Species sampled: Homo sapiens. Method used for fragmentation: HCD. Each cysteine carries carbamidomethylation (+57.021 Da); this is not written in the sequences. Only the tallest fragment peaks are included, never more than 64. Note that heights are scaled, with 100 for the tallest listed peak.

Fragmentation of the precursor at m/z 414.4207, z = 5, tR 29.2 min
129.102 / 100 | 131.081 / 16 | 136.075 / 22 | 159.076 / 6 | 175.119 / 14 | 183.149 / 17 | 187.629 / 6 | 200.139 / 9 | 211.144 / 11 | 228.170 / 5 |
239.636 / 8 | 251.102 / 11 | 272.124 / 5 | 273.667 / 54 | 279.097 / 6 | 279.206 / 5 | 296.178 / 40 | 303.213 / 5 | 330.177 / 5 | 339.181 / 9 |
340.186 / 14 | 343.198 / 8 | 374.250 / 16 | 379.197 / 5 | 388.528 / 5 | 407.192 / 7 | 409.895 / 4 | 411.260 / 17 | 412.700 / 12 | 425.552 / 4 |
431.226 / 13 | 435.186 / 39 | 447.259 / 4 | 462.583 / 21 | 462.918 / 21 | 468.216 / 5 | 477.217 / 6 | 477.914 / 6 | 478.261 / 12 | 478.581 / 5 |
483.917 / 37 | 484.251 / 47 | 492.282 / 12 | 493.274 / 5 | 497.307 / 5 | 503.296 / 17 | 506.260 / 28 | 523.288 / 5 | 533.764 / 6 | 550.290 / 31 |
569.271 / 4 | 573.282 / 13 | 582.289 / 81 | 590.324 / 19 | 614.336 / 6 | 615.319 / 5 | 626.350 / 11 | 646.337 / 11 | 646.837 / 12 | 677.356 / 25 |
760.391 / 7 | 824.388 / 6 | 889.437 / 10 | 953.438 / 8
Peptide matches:
* VKDYISAKPLEMSSEAKAT, 0.90
Modifications: none
Chemical formula: C90H150N22O31S
Calculated monoisotopic mass: 2067.0558 Da
Error: +5.5 ppm
Explained intensity: 36%
Bonds covered: 9 of 18
From protein: StAR-related lipid transfer protein 7, mitochondrial (STARD7, Q9NQZ5)
Location: 332-350
Species: Homo sapiens
Neutral mass: 2067.067 Da
Residues whose order the peaks leave open: V1-K2, S6-A7, M12-T19
Peak identities:
y(8) 824.388
y(8)++ 412.700
y(9) 953.438
y(9)++ 477.217
y(10)++ 533.764
y(11)++ 582.289
y(12)++ 646.337
y(12)+++ 431.226
y(14)+++ 483.917
b(2) 228.170
b(3) 343.198
b(4) 506.260
y(9)-H2O++ 468.216
y(11)-H2O++ 573.282
b(2)-NH3 211.144
b(7)-NH3 760.391
b(9)-NH3++ 493.274
b(11)-NH3++ 614.336
int PLE 340.186
imm. Y 136.075
y(14)+++ isotope 484.251
y(12)++ isotope 646.837